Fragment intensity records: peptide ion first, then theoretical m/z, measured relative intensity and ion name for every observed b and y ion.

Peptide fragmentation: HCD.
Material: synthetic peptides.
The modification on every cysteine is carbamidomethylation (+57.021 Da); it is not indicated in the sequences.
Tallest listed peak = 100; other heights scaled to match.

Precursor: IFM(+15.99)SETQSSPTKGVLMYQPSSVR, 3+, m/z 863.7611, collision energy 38
175.119 48 y1
261.160 28 b2
274.187 13 y2
545.304 100 y5
673.363 27 y6
682.871 8 y12++
836.426 51 y7
967.467 49 y8
1080.551 56 y9
1179.619 17 y10
1236.641 71 y11
1364.735 16 y12
1562.836 35 y14
1736.900 11 y16

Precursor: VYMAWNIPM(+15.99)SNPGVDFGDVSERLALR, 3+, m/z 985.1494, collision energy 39
175.119 78 y1
263.139 100 b2
288.203 6 y2
359.240 9 y3
394.180 27 b3
465.217 16 b4
472.288 18 y8++
628.425 8 y5
631.846 65 y11++
651.296 7 b5
767.405 8 y14++
815.931 43 y15++
872.952 14 y16++
916.469 16 y17++
943.568 30 y8
1038.513 15 y19++
1262.685 19 y11

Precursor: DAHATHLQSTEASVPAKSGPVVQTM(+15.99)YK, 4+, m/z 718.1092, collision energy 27
147.113 2 y1
187.071 1 b2
310.176 2 y2
317.141 4 b6++
324.130 10 b3
373.683 5 b7++
395.167 3 b4
437.712 31 b8++
457.212 2 y3
474.587 5 y13+++
481.228 10 b9++
491.257 4 y8++
496.215 2 b5
507.610 1 y14+++
531.752 6 b10++
558.259 6 y4
563.284 1 y10++
596.273 28 b11++
611.303 3 b18+++
627.332 6 y11++
630.310 2 b19+++
631.792 29 b12++
633.274 11 b6
662.850 4 y12++
675.308 19 b13++
686.318 10 y5
711.376 100 y13++
724.842 6 b14++
746.358 12 b7
760.911 11 y14++
785.386 8 y6
804.427 22 y15++
825.756 2 y23+++
839.945 26 y16++
849.435 6 y24+++
874.417 7 b8
884.455 2 y7
895.122 3 y25+++
904.467 13 y17++
954.990 8 y18++
961.449 3 b9
981.507 11 y8
998.506 18 y19++
1038.529 8 y9
1043.022 2 b21++
1062.536 6 y20++
1119.078 1 y21++
1125.561 16 y10
1191.539 2 b11
1253.656 2 y11
1262.576 1 b12
1349.608 2 b13
1421.746 6 y13
1448.676 3 b14

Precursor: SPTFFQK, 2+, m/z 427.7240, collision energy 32
147.113 29 y1
185.092 47 b2
275.171 34 y2
285.158 5 y4++
286.140 10 b3
335.682 1 y5++
384.208 75 y6++
422.240 69 y3
433.208 5 b4
569.308 67 y4
580.277 3 b5
670.356 100 y5
708.335 1 b6
767.409 11 y6

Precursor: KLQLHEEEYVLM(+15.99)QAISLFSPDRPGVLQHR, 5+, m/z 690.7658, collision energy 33
147.417 3 y3+++
175.119 16 y1
242.186 1 b2
439.740 2 b7++
440.236 3 y3
481.786 14 y8++
504.261 6 b8++
510.594 17 b12+++
553.280 5 b13+++
576.959 7 b14+++
585.793 24 b9++
587.826 16 y10++
631.342 31 y11++
635.327 48 b10++
691.869 61 b11++
704.876 58 y12++
730.382 3 b18+++
759.393 3 b19+++
761.418 23 y13++
765.387 21 b12++
804.934 100 y14++
829.416 12 b13++
861.476 49 y15++
864.935 9 b14++
878.473 4 b7
896.995 10 y16++
1007.516 3 b8
1170.579 7 b9
1269.647 5 b10

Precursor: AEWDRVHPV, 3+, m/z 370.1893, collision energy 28
118.086 3 y1
201.087 9 b2
215.139 100 y2
304.187 2 y5++
352.198 2 y3
361.701 3 y6++
451.266 1 y4
454.741 32 y7++
519.262 16 y8++
607.367 1 y5
722.394 4 y6
757.363 2 b6

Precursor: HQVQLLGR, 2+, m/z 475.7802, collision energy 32
175.119 27 y1
232.140 8 y2
266.125 43 b2
345.224 9 y3
365.193 4 b3
493.252 4 b4
586.367 28 y5
606.336 3 b5
685.436 100 y6
719.420 2 b6
813.494 75 y7

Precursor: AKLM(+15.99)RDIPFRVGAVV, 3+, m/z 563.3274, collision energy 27
118.086 30 y1
200.139 8 b2
217.155 7 y2
308.684 1 b5++
313.223 1 b3
366.197 19 b6++
422.739 47 b7++
471.266 3 b8++
479.298 1 y9++
600.383 1 y6
614.862 1 y11++
622.850 2 b10++
672.384 2 b11++
688.379 7 y12++
700.895 3 b12++
731.387 6 b6
736.414 66 b13++
744.921 59 y13++
747.451 6 y7
785.948 100 b14++
808.969 2 y14++
844.504 48 y8
957.588 3 y9

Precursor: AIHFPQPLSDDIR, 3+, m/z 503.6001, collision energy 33
175.119 12 y1
185.128 1 b2
235.132 1 b4++
283.658 9 b5++
288.203 79 y2
303.148 1 y5++
322.187 35 b3
347.687 17 b6++
359.690 1 y6++
396.214 17 b7++
403.230 15 y3
408.217 16 y7++
452.756 1 b8++
469.256 41 b4
496.272 1 b9++
518.257 10 y4
566.309 8 b5
594.306 1 y10++
605.289 100 y5
694.367 41 b6
718.373 22 y6
719.378 6 y12++
791.420 1 b7
815.426 53 y7
1040.537 1 y9

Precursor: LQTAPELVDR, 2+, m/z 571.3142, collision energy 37
175.119 51 y1
242.150 50 b2
290.146 7 y2
343.198 14 b3
364.701 22 y6++
389.214 6 y3
502.298 23 y4
631.341 8 y5
728.394 92 y6
799.431 29 y7
900.479 100 y8
1028.537 3 y9

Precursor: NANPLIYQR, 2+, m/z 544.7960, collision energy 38
175.119 13 y1
186.087 33 b2
290.166 1 y4++
300.130 10 b3
303.178 5 y2
395.235 9 y6++
397.183 1 b4
466.241 30 y3
510.267 1 b5
579.325 37 y4
692.409 18 y5
789.462 100 y6
903.505 21 y7
914.473 3 b8
974.542 1 y8

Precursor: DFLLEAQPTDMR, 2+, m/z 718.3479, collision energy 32
175.119 18 y1
263.103 100 b2
306.159 58 y2
376.187 66 b3
489.271 9 b4
618.313 6 b5
619.287 85 y5
689.350 6 b6
747.345 26 y6
818.383 71 y7
947.425 89 y8
1060.509 56 y9
1173.593 12 y10

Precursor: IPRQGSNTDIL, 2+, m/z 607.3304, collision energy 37
132.102 6 y1
211.144 2 b2
245.186 6 y2
367.245 3 b3
377.204 3 b7++
427.728 2 b8++
485.241 18 b9++
495.304 1 b4
552.325 2 b5
639.357 3 b6
753.400 10 b7
854.448 3 b8
969.475 100 b9
1003.517 2 y9
1082.559 4 b10
1100.569 6 y10